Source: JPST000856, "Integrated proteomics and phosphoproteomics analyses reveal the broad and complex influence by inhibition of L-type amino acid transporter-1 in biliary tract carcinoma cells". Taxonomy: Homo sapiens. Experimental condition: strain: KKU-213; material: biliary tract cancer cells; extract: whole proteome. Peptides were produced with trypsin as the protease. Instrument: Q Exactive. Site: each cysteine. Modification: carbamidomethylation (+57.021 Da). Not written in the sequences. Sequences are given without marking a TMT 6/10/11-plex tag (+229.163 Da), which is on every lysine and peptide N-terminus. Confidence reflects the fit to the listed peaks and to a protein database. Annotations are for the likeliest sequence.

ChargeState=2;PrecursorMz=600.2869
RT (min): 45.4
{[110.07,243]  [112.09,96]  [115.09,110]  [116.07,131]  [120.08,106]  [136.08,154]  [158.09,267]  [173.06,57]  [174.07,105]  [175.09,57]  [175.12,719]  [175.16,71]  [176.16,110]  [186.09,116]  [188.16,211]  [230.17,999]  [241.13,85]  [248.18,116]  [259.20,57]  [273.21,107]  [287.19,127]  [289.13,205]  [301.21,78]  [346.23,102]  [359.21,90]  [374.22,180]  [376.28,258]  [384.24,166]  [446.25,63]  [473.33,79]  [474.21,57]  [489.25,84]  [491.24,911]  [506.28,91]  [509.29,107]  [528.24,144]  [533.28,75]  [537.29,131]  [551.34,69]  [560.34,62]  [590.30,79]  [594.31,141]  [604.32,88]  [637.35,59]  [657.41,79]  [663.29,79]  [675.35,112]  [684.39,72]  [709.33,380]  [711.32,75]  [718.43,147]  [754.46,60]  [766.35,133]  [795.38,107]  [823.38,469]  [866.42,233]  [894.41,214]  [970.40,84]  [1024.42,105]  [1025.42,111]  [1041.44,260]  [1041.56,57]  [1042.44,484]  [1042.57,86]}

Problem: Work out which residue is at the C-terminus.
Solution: The residue is arginine (R).

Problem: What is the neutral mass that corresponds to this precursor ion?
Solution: 1198.559 Da = 2 × (m/z − 1.00728).

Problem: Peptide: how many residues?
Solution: 10 residues in total.

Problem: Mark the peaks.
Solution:
112.09: immonium R-NH3
136.08: immonium Y
158.09: y1-NH3
173.06: internal GN[+0.9840]
175.12: y1
186.09: internal GGA
230.17: tag ion
259.20: a1
287.19: b1
289.13: y2-NH3
346.23: a2
374.22: b2
474.21: y5-NH3
491.24: y5
509.29: a3
537.29: b3
594.31: b4
663.29: y7
709.33: b5
766.35: b6
795.38: a7
823.38: b7
866.42: a8
894.41: b8

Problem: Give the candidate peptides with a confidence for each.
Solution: GSYGN[+0.9840]GGAMR
Est. probability: 99%
Runners-up: none close

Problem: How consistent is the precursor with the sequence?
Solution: The error is -0.9 ppm, given a calculated m/z of 600.2875.

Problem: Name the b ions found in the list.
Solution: b1, b2, b3, b4, b5, b6, b7 and b8.